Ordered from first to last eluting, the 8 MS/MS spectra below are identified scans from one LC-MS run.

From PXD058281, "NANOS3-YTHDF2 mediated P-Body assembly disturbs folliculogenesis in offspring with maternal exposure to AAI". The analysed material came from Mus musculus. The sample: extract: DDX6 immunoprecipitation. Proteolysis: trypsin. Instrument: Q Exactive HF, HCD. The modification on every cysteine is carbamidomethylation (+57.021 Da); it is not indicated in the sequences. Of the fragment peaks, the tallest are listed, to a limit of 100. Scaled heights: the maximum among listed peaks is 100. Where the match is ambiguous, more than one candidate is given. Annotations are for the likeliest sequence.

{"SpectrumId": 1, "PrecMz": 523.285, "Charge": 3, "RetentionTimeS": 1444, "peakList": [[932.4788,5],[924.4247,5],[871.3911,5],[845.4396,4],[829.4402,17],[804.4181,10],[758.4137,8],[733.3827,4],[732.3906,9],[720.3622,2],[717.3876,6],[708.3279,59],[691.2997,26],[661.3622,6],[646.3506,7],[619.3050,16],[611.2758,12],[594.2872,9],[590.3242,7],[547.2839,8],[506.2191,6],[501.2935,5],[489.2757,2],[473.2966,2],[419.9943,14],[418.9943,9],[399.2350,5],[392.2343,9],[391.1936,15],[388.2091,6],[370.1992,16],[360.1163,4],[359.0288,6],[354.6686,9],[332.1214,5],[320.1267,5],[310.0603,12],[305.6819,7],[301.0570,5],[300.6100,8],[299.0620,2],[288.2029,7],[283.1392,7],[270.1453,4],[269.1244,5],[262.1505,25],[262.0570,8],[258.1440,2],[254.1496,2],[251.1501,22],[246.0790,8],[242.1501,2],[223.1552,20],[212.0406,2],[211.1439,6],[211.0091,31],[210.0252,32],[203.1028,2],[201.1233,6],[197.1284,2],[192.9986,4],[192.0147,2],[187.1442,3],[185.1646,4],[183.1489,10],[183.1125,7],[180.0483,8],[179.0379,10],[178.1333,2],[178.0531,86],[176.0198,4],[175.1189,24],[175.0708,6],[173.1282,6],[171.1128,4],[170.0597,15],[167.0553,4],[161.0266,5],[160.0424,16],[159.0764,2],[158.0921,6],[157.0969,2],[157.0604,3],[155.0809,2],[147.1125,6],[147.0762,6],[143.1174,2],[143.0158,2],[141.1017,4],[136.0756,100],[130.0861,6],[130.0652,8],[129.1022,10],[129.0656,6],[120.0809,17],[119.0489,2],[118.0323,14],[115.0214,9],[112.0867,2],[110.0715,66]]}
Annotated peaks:
m/z 110.0715: imm. H
m/z 112.0867: imm. R-NH3
m/z 158.0921: y(1)-NH3+
m/z 175.1189: y(1)+
m/z 223.1552: a(2)+
m/z 251.1501: b(2)+
m/z 370.1992: b(6)++
m/z 388.2091: b(3)+
m/z 391.1936: y(3)+
m/z 473.2966: a(4)+
m/z 501.2935: b(4)+
m/z 506.2191: y(4)+
m/z 619.3050: y(5)+
m/z 732.3906: y(6)+
m/z 829.4402: y(7)+
Best match: HLHIHTPLLDSER, very high, 99%
Order taken from the database: H1-L2, H5-T6, S11-E12

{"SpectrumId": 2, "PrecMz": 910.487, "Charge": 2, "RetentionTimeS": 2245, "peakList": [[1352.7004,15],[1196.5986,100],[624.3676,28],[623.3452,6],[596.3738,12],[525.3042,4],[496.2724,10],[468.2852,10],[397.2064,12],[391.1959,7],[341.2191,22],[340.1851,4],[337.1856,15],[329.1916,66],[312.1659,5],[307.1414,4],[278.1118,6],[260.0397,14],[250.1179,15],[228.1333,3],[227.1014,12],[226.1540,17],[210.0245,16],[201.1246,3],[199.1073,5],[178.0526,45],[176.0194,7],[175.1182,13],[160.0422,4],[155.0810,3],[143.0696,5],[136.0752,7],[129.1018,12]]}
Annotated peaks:
m/z 155.0810: int. PG
m/z 175.1182: y(1)+
m/z 199.1073: int. PE-CO
m/z 226.1540: b(2)+
m/z 227.1014: int. PE
m/z 228.1333: int. GGL
m/z 312.1659: y(3)-NH3+
m/z 329.1916: y(3)+
m/z 337.1856: b(3)-H2O+
m/z 340.1851: int. PEL
m/z 397.2064: int. PELG
m/z 468.2852: b(4)+
m/z 496.2724: int. PELGV
m/z 525.3042: b(5)+
m/z 596.3738: a(6)+
m/z 624.3676: b(6)+
m/z 1196.5986: y(14)+
m/z 1352.7004: y(16)+
Best match: KPELGVPGAATAGGGLDGPR, high, 90%
Order taken from the database: K1-P2, E3-L4, P7-D17, G18-P19

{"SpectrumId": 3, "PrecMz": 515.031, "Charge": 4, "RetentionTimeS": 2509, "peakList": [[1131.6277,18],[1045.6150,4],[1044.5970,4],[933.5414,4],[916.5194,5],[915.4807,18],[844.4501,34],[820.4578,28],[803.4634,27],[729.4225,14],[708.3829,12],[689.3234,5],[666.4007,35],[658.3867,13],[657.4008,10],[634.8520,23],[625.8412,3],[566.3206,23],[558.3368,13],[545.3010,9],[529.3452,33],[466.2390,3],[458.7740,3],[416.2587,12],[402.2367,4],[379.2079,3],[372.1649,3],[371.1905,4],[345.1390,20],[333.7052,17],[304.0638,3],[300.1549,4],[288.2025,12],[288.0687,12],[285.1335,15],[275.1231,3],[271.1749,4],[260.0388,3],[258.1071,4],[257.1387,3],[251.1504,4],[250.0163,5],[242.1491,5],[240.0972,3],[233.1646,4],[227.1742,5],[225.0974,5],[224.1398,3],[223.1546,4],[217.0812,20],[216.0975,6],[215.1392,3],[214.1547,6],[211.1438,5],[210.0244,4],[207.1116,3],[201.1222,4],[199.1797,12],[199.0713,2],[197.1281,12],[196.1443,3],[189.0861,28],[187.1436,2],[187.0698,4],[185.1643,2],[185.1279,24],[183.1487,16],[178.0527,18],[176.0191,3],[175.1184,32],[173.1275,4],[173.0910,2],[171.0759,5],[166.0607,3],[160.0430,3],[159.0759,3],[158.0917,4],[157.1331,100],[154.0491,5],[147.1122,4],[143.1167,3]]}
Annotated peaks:
m/z 157.1331: a(2)+
m/z 158.0917: y(1)-NH3+
m/z 173.1275: int. IS-CO
m/z 175.1184: y(1)+
m/z 185.1279: b(2)+
m/z 189.0861: int. SE-CO
m/z 199.0713: int. SE-H2O
m/z 201.1222: int. IS
m/z 214.1547: int. QL-CO
m/z 216.0975: int. SQ
m/z 217.0812: int. SE
m/z 223.1546: int. IH-CO
m/z 225.0974: int. HS
m/z 240.0972: int. EQ-H2O
m/z 242.1491: int. QL
m/z 251.1504: int. IH
m/z 257.1387: int. FH-CO
m/z 258.1071: int. EQ
m/z 271.1749: y(2)-NH3+
m/z 275.1231: int. HH
m/z 285.1335: int. FH
m/z 288.2025: y(2)+
m/z 333.7052: y(5)++
m/z 345.1390: int. SEQ
m/z 371.1905: int. EQL
m/z 372.1649: int. FHS
m/z 379.2079: int. QIH
m/z 402.2367: y(6)++
m/z 416.2587: y(3)+
m/z 458.7740: y(7)++
m/z 466.2390: int. HSQI
m/z 529.3452: y(4)+
m/z 566.3206: y(9)++
m/z 625.8412: y(10)-H2O++
m/z 634.8520: y(10)++
m/z 666.4007: y(5)+
m/z 708.3829: y(11)++
m/z 803.4634: y(6)+
m/z 1044.5970: y(8)+
m/z 1131.6277: y(9)+
Best match: AISEQLFHSQIHHLQIR, very high, 99%
Order taken from the database: A1-I2, S3-L6

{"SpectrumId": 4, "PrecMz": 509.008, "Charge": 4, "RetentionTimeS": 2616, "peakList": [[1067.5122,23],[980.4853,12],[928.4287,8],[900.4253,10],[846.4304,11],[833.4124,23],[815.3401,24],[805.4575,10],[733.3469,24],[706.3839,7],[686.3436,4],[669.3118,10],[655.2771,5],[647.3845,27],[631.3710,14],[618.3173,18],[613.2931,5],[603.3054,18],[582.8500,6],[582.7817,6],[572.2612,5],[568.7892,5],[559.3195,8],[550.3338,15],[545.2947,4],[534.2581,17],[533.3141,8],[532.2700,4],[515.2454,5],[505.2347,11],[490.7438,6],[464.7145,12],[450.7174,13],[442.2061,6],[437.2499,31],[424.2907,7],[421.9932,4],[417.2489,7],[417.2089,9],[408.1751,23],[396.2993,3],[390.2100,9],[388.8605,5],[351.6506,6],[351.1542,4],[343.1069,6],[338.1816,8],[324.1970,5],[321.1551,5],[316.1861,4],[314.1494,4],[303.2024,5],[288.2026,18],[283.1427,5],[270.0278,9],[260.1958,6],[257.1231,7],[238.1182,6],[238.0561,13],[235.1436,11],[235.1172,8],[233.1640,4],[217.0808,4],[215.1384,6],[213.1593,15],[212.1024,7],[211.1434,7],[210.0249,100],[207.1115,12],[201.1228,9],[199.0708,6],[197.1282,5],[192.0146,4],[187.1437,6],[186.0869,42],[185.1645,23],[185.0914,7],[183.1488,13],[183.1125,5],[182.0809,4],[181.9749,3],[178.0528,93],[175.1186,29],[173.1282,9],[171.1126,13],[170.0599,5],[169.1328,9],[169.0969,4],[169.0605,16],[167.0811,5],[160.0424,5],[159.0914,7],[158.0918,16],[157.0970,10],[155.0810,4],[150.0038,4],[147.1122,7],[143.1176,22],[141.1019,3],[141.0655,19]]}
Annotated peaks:
m/z 158.0918: y(1)-NH3+
m/z 175.1186: y(1)+
m/z 321.1551: y(2)-NH3+
m/z 324.1970: y(5)++
m/z 338.1816: y(2)+
m/z 351.1542: b(5)++
m/z 408.1751: b(6)++
m/z 437.2499: y(3)+
m/z 464.7145: b(7)++
m/z 533.3141: y(4)-NH3+
m/z 550.3338: y(4)+
m/z 572.2612: b(4)+
m/z 647.3845: y(5)+
m/z 815.3401: b(6)+
m/z 846.4304: y(7)-NH3+
m/z 900.4253: a(7)+
m/z 928.4287: b(7)+
Best match: YRHDENILESEPIVYR, very high, 99%
Order taken from the database: Y1-D4, L8-E11

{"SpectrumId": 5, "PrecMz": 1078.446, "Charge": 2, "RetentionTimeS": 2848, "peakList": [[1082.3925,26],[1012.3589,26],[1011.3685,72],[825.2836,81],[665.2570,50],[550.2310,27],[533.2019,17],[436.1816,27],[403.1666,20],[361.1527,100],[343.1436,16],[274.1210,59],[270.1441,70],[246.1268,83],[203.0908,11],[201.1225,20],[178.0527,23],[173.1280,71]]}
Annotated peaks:
m/z 173.1280: a(2)+
m/z 201.1225: b(2)+
m/z 246.1268: int. IC-CO
m/z 274.1210: int. IC
m/z 343.1436: b(3)-H2O+
m/z 361.1527: b(3)+
m/z 436.1816: y(3)+
m/z 533.2019: y(4)-NH3+
m/z 550.2310: y(4)+
m/z 665.2570: y(5)+
m/z 825.2836: y(6)+
m/z 1011.3685: y(7)+
m/z 1082.3925: y(8)+
Best match: SICLEQNTQAWCDNCEK, very high, 99%
Order taken from the database: S1-I2, L4-Q9, C15-K17

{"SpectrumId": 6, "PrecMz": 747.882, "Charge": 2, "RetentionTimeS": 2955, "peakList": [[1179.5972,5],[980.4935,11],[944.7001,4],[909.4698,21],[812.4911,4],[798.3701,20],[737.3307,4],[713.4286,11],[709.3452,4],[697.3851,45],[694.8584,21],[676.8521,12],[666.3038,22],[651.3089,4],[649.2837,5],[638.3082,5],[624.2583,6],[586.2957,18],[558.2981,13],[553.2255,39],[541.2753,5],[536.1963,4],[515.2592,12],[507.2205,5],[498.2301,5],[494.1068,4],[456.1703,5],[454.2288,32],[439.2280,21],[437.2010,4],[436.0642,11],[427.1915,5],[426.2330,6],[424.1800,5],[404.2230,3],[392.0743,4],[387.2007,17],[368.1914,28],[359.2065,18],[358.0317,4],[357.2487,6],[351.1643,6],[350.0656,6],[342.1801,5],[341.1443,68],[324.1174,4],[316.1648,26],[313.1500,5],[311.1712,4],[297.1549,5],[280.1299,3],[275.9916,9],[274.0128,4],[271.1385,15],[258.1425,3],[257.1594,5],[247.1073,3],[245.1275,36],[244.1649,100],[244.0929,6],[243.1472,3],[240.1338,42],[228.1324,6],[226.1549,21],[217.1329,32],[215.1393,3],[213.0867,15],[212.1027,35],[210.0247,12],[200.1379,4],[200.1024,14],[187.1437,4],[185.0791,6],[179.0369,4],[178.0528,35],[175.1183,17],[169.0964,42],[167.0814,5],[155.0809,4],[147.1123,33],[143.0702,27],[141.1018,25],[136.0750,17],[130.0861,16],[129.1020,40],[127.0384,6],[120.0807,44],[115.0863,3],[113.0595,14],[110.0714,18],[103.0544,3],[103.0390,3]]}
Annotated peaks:
m/z 120.0807: imm. F
m/z 129.1020: y(1)-H2O+
m/z 130.0861: y(1)-NH3+
m/z 147.1123: y(1)+
m/z 217.1329: a(2)+
m/z 226.1549: y(2)-H2O+
m/z 240.1338: int. PAA
m/z 244.1649: y(2)+
m/z 245.1275: b(2)+
m/z 271.1385: int. AAQ
m/z 297.1549: int. QAP
m/z 316.1648: b(3)+
m/z 341.1443: int. PNE
m/z 357.2487: y(3)+
m/z 359.2065: a(4)+
m/z 368.1914: int. PAAQ
m/z 387.2007: b(4)+
m/z 424.1800: int. PDPN
m/z 439.2280: int. PAAQA
m/z 454.2288: int. PNEI
m/z 456.1703: int. DPNE
m/z 498.2301: b(5)-NH3+
m/z 515.2592: b(5)+
m/z 553.2255: int. PDPNE
m/z 558.2981: a(6)+
m/z 586.2957: b(6)+
m/z 666.3038: int. PDPNEI
m/z 697.3851: y(6)+
m/z 798.3701: b(8)+
m/z 909.4698: y(8)+
m/z 980.4935: y(9)+
m/z 1179.5972: y(11)+
Best match: FPAAQAPDPNEIPK, very high, 99%
Order taken from the database: F1-P2, P7-D8, P9-E11

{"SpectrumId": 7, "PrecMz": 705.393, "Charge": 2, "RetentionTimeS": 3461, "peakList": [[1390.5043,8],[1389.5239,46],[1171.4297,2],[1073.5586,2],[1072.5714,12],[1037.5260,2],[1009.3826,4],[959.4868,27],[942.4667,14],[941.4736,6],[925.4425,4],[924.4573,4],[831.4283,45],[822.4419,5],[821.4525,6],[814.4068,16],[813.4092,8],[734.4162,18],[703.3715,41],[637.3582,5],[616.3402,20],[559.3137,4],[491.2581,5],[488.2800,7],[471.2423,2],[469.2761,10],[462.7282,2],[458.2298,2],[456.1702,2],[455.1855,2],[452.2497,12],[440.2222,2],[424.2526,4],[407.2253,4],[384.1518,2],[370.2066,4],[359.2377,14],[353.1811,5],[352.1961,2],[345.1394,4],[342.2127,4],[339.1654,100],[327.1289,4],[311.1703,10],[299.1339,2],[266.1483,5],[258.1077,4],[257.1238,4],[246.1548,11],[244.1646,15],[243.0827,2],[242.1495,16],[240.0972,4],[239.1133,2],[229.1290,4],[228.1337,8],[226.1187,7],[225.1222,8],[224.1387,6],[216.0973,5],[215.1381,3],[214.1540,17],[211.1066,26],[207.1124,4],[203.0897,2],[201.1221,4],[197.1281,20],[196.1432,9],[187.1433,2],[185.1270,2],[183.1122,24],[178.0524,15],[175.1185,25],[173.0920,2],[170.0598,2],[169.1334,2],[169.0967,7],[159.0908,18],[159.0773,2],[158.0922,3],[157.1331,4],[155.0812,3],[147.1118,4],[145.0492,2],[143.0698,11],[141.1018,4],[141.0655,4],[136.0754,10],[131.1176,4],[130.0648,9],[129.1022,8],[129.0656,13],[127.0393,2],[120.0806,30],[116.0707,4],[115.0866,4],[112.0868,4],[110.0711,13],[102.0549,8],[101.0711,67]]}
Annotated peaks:
m/z 101.0711: a(1)+
m/z 120.0806: imm. F
m/z 129.1022: y(1)-H2O+
m/z 147.1118: y(1)+
m/z 214.1540: a(2)+
m/z 224.1387: b(2)-H2O+
m/z 225.1222: b(2)-NH3+
m/z 242.1495: b(2)+
m/z 244.1646: y(2)+
m/z 266.1483: int. PPA
m/z 311.1703: b(3)-H2O+
m/z 353.1811: int. SPPA
m/z 452.2497: y(4)-NH3+
m/z 469.2761: y(4)+
m/z 491.2581: int. PPAPQ
m/z 637.3582: y(6)+
m/z 734.4162: y(7)+
m/z 821.4525: y(8)+
Best match: QLSFISPPAPQPK, very high, 99%
Order taken from the database: Q1-L2, S3-I5, P8-A9, P10-Q11

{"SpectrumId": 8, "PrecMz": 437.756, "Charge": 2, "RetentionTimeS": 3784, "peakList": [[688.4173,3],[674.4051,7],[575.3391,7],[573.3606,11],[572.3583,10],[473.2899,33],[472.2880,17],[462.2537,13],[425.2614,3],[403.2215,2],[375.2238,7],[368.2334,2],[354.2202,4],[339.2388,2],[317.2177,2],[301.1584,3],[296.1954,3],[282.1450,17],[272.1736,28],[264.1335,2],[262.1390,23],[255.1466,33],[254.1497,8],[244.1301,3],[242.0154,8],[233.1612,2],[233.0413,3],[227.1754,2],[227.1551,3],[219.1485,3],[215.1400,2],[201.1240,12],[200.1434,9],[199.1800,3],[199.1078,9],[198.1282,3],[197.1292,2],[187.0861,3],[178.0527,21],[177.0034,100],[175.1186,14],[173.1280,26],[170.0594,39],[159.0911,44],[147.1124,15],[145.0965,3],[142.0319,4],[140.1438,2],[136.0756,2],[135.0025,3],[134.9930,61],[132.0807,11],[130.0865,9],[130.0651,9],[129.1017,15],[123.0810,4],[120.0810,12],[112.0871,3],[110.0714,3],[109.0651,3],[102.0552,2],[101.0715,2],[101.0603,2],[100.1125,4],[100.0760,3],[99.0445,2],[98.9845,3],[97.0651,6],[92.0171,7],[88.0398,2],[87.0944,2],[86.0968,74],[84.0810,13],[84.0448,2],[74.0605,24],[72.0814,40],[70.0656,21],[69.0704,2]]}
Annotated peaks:
m/z 84.0810: imm. K-NH3
m/z 86.0968: imm. L/I
m/z 88.0398: imm. D
m/z 129.1017: y(1)-H2O+
m/z 130.0865: y(1)-NH3+
m/z 147.1124: y(1)+
m/z 159.0911: imm. W
m/z 244.1301: y(2)-H2O+
m/z 262.1390: y(2)+
m/z 272.1736: a(2)+
m/z 375.2238: y(3)+
m/z 462.2537: y(4)+
m/z 575.3391: y(5)+
m/z 688.4173: y(6)+
Best match: WLLSIDK, very high, 99%
Order taken from the database: none